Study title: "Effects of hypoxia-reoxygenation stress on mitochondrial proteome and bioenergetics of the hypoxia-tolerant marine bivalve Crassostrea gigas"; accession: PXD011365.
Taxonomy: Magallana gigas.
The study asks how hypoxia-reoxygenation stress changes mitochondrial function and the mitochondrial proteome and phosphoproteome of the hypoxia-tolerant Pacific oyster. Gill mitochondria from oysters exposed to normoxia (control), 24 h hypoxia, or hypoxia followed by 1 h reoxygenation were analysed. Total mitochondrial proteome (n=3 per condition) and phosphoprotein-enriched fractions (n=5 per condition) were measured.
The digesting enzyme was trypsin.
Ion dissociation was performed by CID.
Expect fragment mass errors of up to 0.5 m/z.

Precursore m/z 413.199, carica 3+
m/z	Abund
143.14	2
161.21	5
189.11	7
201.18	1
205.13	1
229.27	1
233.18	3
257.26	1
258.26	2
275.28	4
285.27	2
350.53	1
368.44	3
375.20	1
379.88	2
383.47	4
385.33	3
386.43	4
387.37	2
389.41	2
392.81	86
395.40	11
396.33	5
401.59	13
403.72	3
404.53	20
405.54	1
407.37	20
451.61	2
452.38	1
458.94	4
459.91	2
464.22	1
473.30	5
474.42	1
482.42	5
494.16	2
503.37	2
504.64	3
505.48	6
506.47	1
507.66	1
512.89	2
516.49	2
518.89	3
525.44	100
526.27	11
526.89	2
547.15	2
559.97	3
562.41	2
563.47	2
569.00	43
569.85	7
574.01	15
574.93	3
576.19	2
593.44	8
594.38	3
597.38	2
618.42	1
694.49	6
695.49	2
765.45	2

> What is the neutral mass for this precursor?
Evaluating 3 × (m/z − 1.00728) gives 1236.575 Da.

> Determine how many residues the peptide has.
Peptide length = 10 residues.

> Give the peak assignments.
{"525.44": "y8++", "569.00": "y9++", "404.53": "y3", "407.37": "precursor-H2O+++", "189.11": "b2", "473.30": "b4", "161.21": "a2", "482.42": "b8++", "383.47": "y6++", "275.28": "y2", "368.44": "b6++", "765.45": "y6", "503.37": "y4", "474.42": "b4 iso1", "405.54": "y3 iso1"}

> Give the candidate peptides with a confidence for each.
{"TSFHFDVEQK": "99%"}

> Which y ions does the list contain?
y2, y3, y4, y6, y8 and y9.

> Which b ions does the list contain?
b2, b4, b6 and b8.